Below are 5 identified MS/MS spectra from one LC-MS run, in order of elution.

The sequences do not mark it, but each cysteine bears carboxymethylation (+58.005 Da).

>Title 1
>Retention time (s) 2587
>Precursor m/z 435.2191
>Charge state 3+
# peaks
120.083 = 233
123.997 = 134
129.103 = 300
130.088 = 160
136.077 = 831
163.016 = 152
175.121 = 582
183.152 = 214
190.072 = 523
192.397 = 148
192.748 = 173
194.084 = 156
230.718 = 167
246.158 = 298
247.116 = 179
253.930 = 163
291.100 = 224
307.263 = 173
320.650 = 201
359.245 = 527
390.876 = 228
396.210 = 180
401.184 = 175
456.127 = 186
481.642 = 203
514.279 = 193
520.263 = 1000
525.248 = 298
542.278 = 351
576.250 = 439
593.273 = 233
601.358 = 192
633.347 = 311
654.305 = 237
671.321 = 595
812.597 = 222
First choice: QRQEELCLAR
Assignment confidence: very high
Lower-ranked matches: none close
Order not shown by the fragments: Q1-E4
Ions assigned:
175.121,y1
246.158,y2
359.245,y3
520.263,y4
633.347,y5
542.278,b4
671.321,b5
396.210,b3-NH3
525.248,b4-NH3
514.279,a4

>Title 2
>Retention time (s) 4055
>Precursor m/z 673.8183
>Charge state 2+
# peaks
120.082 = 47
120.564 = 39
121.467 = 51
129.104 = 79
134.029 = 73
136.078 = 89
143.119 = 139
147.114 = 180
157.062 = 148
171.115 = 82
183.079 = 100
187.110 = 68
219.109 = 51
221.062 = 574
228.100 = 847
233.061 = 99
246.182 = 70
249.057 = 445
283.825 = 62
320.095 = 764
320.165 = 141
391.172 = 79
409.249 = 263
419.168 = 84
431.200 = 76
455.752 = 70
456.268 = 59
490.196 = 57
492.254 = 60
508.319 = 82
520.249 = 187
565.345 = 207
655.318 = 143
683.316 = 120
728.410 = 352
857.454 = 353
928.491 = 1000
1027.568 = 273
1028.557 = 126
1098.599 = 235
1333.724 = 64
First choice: SCAVAEYGVYVK
Assignment confidence: very high
Lower-ranked matches: none close
Order not shown by the fragments: S1-C2
Ions assigned:
147.114,y1
246.182,y2
409.249,y3
508.319,y4
565.345,y5
728.410,y6
857.454,y7
928.491,y8
1027.568,y9
1098.599,y10
249.057,b2
320.095,b3
419.168,b4
490.196,b5
129.104,y1-H2O
221.062,a2
391.172,a4
143.119,int AV-CO
171.115,int AV
233.061,int CA
320.165,int YGV
136.078,imm. Y

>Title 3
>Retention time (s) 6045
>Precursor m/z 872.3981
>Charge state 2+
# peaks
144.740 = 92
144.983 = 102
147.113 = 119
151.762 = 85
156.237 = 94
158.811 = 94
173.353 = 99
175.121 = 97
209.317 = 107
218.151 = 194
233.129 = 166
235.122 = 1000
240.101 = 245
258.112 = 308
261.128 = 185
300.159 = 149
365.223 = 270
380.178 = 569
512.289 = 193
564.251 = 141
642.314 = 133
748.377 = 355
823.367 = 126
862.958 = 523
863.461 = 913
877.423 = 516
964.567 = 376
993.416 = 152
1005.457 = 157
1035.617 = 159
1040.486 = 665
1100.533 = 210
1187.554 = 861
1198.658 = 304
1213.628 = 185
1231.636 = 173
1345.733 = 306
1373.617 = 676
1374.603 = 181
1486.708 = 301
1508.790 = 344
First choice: EQLGEFYEALDCLR
Assignment confidence: very high
Lower-ranked matches: none close
Order not shown by the fragments: E1-Q2, G4-E5, A9-L10, D11-L13
Ions assigned:
175.121,y1
564.251,y4
748.377,y6
877.423,y7
1040.486,y8
1187.554,y9
1373.617,y11
1486.708,y12
258.112,b2
240.101,b2-H2O
300.159,int LGE
Probable second peptide in the scan: HPYFYAPELLFFAK/2 at m/z 871.95, with y1 147.113, y2 218.151, b2 235.122, y3 365.223, y8 964.567, b8 1005.457, y10 1198.658, b10 1231.636, y11 1345.733

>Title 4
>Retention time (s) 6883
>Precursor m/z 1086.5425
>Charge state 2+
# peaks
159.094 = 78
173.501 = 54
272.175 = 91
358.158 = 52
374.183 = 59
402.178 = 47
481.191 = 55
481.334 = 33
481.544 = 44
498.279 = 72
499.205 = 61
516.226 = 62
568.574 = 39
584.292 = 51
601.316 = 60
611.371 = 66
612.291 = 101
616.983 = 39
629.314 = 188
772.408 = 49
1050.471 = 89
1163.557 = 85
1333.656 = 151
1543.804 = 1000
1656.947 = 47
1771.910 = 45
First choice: SAGWNIPIGLLYCDLPEPR
Assignment confidence: high
Lower-ranked matches: none close
Order not shown by the fragments: S1-W4, P7-I8, G9-L10, Y12-L15, P18-R19
Ions assigned:
272.175,y2
498.279,y4
1050.471,y8
1163.557,y9
1333.656,y11
1543.804,y13
772.408,y13 2+
402.178,b4
516.226,b5
629.314,b6
1771.910,b16
499.205,b5-NH3
612.291,b6-NH3
601.316,a6
358.158,int GWN
159.094,imm. W

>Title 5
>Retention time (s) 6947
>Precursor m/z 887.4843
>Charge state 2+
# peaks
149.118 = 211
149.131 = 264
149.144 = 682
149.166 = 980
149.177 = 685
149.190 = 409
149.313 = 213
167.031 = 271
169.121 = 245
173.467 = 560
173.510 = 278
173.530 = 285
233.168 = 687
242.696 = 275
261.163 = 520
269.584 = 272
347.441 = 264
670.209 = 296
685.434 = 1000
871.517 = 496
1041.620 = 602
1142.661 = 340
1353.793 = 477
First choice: FICPLTGLWPINTLK
Assignment confidence: high
Lower-ranked matches: none close
Order not shown by the fragments: F1-I2, C3-L5, G7-L8, P10-K15
Ions assigned:
685.434,y6
871.517,y7
1041.620,y9
1142.661,y10
261.163,b2
233.168,a2

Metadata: The protease used was trypsin. The experiment used Orbitrap Fusion as its mass spectrometer.